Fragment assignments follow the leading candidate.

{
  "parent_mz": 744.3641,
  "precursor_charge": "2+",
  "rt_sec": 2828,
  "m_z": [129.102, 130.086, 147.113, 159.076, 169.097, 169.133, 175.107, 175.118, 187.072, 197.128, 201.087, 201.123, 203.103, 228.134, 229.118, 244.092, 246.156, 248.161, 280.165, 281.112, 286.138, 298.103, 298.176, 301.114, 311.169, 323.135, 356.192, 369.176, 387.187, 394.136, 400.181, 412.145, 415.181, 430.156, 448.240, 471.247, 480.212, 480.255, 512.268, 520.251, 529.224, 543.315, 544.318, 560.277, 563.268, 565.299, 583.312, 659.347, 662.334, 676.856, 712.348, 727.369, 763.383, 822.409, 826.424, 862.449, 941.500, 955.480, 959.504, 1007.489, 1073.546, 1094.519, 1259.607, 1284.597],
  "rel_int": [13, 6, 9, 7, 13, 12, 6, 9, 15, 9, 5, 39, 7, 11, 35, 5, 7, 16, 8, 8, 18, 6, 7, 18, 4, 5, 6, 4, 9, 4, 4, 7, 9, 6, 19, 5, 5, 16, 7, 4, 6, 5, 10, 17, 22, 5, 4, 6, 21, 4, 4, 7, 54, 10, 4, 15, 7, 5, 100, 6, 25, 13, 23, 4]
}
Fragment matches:
147.113: y1 +K
248.161: y2 +T
448.240: y4 +AE
563.268: y5 +D
662.334: y6 +V
763.383: y7 +T
862.449: y8 +V
959.504: y9 +P
480.255: y9^2
1073.546: y10 +N
1259.607: y12 +GE
229.118: b2 +VE
286.138: b3 +G
415.181: b4 +E
529.224: b5 +N
129.102: y1-H2O
130.086: y1-NH3
941.500: y9-H2O
471.247: y9-H2O^2
201.123: a2
387.187: a4
159.076: EG-CO internal
169.133: PV-CO internal
187.072: EG internal
197.128: PV internal
201.087: AE internal
244.092: EN internal
280.165: PVT-H2O internal
298.176: PVT internal
301.114: GEN internal
311.169: NPV internal
430.156: EGEN internal
512.268: PVTVD internal
583.312: PVTVDA internal
Match: VEGENPVTVDAETK [99%]
Elemental formula: C62H102N16O26; Calculated monoisotopic mass: 1486.7151 Da; Matched intensity: 74%; Cleavages seen: 11 of 13; Taxon: Marchantia polymorpha; Precursor neutral mass: 1486.714 Da

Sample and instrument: Biological source: Marchantia polymorpha. Protease for the digest: trypsin. The peptide ions were fragmented by HCD; the mass spectrometer was Orbitrap Exploris 480.